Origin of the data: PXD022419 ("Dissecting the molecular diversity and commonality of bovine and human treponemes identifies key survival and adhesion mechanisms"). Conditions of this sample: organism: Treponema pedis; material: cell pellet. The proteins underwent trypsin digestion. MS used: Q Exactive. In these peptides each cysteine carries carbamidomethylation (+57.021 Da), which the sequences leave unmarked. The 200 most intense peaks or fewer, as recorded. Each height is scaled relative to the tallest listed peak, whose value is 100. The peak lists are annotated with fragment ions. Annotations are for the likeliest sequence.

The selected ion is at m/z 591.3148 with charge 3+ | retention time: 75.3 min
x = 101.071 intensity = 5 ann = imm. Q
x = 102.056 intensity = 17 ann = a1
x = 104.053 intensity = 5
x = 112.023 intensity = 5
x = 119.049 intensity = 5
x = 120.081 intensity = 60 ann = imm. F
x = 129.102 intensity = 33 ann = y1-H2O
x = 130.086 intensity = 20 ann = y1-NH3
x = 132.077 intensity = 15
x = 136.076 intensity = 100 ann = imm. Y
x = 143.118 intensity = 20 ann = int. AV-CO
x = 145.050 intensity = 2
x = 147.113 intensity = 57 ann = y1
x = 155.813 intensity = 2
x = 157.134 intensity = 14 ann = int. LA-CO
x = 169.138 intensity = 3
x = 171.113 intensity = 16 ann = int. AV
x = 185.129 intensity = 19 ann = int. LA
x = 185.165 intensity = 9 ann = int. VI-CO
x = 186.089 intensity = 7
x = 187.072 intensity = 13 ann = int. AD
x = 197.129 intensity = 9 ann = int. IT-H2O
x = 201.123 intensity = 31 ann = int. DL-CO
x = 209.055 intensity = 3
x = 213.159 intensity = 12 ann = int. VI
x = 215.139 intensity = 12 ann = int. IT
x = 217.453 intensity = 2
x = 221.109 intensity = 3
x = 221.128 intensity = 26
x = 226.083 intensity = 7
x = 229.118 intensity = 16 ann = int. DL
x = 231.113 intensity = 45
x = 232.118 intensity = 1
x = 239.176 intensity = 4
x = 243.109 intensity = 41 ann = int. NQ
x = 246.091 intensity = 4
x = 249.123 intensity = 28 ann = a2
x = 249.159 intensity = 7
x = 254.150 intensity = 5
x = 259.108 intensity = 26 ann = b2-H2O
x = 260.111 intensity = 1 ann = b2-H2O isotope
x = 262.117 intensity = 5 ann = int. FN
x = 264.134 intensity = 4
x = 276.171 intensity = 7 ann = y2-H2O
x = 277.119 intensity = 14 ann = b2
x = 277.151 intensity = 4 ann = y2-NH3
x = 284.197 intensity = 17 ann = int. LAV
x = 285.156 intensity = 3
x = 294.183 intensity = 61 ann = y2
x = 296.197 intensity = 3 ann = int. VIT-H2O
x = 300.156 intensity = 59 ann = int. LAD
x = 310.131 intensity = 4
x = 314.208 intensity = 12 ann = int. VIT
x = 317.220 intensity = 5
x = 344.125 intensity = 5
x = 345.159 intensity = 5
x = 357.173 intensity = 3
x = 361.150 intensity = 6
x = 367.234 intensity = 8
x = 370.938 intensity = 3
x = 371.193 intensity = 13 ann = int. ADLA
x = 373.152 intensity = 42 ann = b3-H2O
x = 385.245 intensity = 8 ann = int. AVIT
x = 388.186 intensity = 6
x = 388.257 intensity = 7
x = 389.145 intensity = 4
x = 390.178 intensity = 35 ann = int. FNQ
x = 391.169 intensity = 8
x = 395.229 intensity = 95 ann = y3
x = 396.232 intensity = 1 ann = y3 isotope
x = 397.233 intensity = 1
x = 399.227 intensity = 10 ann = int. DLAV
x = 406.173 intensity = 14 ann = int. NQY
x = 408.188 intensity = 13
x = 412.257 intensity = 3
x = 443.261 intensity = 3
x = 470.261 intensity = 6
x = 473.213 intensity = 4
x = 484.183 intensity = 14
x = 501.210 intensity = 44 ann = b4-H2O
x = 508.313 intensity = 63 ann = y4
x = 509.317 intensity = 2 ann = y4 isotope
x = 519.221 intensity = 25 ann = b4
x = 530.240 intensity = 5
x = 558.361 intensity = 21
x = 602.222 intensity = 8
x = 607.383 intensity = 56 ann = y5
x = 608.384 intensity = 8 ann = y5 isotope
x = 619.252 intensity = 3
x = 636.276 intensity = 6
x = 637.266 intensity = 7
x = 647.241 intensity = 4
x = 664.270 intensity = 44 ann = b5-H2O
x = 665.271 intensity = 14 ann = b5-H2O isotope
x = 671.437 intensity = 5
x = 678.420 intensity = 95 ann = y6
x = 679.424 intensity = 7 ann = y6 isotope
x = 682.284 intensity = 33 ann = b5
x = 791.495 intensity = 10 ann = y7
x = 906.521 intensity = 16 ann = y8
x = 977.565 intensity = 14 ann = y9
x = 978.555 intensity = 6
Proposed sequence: EFNQYLADLAVITFK [0.99]
Elemental formula: C84H126N18O24 | Theoretical neutral mass: 1770.9192 Da | Error: +1.9 ppm | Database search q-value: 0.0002 | Neutral mass: 1770.923 Da | Stretches of unproven order: E1-F2, N3-Q4
Looks chimeric with: MNVGQILESELGLAGLK (3+, m/z 591.33): b2 246.091, y3 317.220, b3 345.159, y4 388.257, b5 530.240, y6 558.361